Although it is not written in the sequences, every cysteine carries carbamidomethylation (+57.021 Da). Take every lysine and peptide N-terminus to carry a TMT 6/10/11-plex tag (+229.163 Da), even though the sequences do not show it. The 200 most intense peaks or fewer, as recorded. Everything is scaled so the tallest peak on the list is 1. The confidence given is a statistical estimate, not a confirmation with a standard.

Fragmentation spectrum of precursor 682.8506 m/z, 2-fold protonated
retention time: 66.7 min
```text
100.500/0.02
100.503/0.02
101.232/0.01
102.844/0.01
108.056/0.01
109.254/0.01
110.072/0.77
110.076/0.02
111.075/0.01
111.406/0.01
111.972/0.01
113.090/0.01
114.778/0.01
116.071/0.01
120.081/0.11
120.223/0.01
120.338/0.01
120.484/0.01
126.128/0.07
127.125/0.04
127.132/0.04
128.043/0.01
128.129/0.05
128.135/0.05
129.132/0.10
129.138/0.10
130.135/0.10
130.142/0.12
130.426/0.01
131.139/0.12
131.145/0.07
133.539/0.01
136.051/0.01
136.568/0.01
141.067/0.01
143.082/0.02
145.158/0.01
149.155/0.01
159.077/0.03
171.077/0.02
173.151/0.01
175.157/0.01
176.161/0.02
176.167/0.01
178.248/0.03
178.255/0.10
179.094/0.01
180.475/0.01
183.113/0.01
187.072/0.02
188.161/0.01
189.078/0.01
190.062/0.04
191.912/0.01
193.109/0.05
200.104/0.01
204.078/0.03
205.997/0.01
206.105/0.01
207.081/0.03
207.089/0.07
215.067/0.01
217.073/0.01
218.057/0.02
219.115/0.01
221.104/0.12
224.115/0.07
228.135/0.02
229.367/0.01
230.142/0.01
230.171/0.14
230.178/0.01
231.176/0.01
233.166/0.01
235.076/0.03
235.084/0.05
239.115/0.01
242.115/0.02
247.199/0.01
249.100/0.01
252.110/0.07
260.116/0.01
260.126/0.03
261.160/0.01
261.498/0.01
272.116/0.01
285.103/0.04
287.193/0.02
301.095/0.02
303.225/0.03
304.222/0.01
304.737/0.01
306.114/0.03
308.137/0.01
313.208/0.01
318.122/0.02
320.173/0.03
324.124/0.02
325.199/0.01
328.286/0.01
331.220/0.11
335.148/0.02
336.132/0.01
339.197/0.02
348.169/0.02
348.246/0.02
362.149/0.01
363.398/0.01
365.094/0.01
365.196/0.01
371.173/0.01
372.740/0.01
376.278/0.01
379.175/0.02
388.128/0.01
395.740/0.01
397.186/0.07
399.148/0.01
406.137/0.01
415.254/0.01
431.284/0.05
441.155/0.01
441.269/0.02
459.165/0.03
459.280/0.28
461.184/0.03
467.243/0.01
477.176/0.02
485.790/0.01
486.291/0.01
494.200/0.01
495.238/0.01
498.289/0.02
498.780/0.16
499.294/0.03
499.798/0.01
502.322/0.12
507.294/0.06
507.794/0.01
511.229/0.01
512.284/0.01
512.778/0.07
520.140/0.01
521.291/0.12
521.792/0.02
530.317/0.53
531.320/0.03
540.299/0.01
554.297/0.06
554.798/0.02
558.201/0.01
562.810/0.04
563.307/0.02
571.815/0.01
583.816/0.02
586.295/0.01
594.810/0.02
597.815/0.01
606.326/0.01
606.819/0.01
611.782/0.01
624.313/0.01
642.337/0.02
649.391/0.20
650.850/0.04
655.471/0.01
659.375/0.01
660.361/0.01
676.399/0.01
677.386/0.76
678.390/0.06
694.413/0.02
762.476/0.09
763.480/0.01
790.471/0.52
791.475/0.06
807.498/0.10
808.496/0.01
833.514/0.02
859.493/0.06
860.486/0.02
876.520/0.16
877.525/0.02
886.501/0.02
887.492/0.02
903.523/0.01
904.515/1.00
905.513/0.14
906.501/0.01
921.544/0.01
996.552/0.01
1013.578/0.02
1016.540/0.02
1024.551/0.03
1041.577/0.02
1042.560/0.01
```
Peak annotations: 324.124 y3 +M[+15.9949]SA, 461.184 y4 +H, 331.220 b1 +T, 459.280 b2 +Q, 530.317 b3 +A, 677.386 b4 +F, 790.471 b5 +L, 904.515 b6 +N, 1041.577 b7 +H, 521.291 b7++, 594.810 b8++ +M[+15.9949], 159.077 y2-H2O, 260.126 y3-CH4SO, 306.114 y3-H2O, 397.186 y4-CH4SO, 511.229 y5-CH4SO, 558.201 y5-NH3, 624.313 y6-CH4SO, 441.269 b2-H2O, 659.375 b4-H2O, 660.361 b4-NH3, 886.501 b6-H2O, 887.492 b6-NH3, 1024.551 b7-NH3, 512.284 b7-H2O++, 512.778 b7-NH3++, 586.295 b8-NH3++, 303.225 a1, 431.284 a2, 502.322 a3, 649.391 a4, 762.476 a5, 876.520 a6, 1013.578 a7, 650.850 parent-CH4SO++, 200.104 internal-QA, 207.081 internal-M[+15.9949]S-CO, 219.115 internal-AF, 224.115 internal-NH-CO, 228.135 internal-LN, 233.166 internal-FL-CO, 235.076 internal-M[+15.9949]S, 252.110 internal-NH, 261.160 internal-FL, 285.103 internal-HM[+15.9949], 365.196 internal-LNH, 399.148 internal-NHM[+15.9949], 110.072 H immonium, 120.081 F immonium, 230.171 whole tag, 126.128 tag reporter, 127.125 tag reporter, 127.132 tag reporter, 128.129 tag reporter, 128.135 tag reporter, 129.132 tag reporter, 129.138 tag reporter, 130.135 tag reporter, 130.142 tag reporter, 131.139 tag reporter, 131.145 tag reporter, 111.075 H immonium M+1, 231.176 whole tag M+1, 521.792 b7++ M+1, 531.320 b3 M+1, 678.390 b4 M+1, 763.480 a5 M+1, 791.475 b5 M+1, 877.525 a6 M+1, 905.513 b6 M+1
Sequence: TQAFLNHM[+15.9949]SA (0.99)
Mods: oxidation on M8; Mass error: +8.0 ppm; Share of listed intensity explained: 76%; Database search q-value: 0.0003; Observed mass: 1363.687 Da; Termini: one end was not made by the enzyme; Order not shown by the fragments: S9-A10

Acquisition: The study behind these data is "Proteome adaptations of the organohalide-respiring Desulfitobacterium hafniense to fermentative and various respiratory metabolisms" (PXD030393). The sample was obtained from Desulfitobacterium hafniense DCB-2. Digested with trypsin. Instrument: Orbitrap Fusion Lumos (fragmentation by HCD).